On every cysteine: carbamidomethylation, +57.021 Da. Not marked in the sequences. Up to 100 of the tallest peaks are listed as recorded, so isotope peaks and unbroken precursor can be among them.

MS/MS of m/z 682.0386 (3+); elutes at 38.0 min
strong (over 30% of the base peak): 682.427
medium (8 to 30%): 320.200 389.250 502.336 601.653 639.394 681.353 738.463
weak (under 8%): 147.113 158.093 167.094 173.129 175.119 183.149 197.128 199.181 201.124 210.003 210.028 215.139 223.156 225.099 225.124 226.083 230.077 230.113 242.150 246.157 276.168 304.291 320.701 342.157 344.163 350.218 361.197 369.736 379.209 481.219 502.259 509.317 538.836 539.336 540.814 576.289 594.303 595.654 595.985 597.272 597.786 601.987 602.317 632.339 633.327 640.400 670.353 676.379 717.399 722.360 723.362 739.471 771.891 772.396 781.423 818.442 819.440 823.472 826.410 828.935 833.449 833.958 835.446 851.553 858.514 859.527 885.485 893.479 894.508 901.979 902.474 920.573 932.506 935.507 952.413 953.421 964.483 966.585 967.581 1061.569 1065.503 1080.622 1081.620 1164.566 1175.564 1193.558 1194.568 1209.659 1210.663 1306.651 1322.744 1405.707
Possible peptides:
* LQHSQQLENDIVHIITR	0.99
Theoretical neutral mass: 2043.0861 Da
Share of listed intensity explained: 52%
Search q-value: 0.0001
Source protein: Putative transport protein Sec24 (TGGT1_277000, A0A125YZT0)
Taxon: Toxoplasma gondii
Precursor neutral mass: 2043.094 Da
Peak identities: 158.093: y1-NH3 | 175.119: y1 | 197.128: internal IT-H2O | 215.139: internal IT | 225.099: internal HS | 225.124: b2-NH3 | 230.077: internal ND | 242.150: b2 | 276.168: y2 | 320.200: y5^2 | 320.701: y5^2 M+1 | 350.218: internal IVH | 361.197: b3-H2O | 369.736: y6^2 | 379.209: b3 | 389.250: y3 | 481.219: internal QHSQ | 502.336: y4 | 540.814: y9^2 | 576.289: b5-H2O | 594.303: b5 | 597.272: b10^2 | 601.653: y15^3 | 601.987: y15^3 M+1 | 602.317: y15^3 M+2 | 639.394: y5 | 640.400: y5 M+1 | 717.399: y12-NH3^2 | 722.360: b6 | 723.362: b6 M+1 | 738.463: y6 | 739.471: y6 M+1 | 771.891: b13^2 | 772.396: b13^2 M+1 | 781.423: y13-NH3^2 | 833.449: y14^2 | 833.958: y14^2 M+1 | 835.446: b7 | 851.553: y7 | 893.479: y15-NH3^2 | 901.979: y15^2 | 902.474: y15^2 M+1 | 935.507: b16^2 | 964.483: b8 | 966.585: y8 | 967.581: y8 M+1 | 1080.622: y9 | 1081.620: y9 M+1 | 1175.564: b10-H2O | 1193.558: b10 | 1194.568: b10 M+1 | 1209.659: y10 | 1210.663: y10 M+1 | 1306.651: b11 | 1322.744: y11 | 1405.707: b12

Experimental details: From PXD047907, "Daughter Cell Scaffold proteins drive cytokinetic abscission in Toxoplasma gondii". The material is from Toxoplasma gondii GT1. The study characterises Daughter Cell Scaffold proteins (DCS1, DCS2, PP2A-B2/DCS3) needed for cytokinetic abscission in Toxoplasma gondii tachyzoites. HA-tagged auxin-degradable strains and the parental Tir1 strain were used in anti-HA co-immunoprecipitations, with input and bound fractions analysed by mass spectrometry to find interacting partners. Experimental condition: material: tachyzoites. Digestion protease: trypsin. Mass spectrometer used: Q Exactive.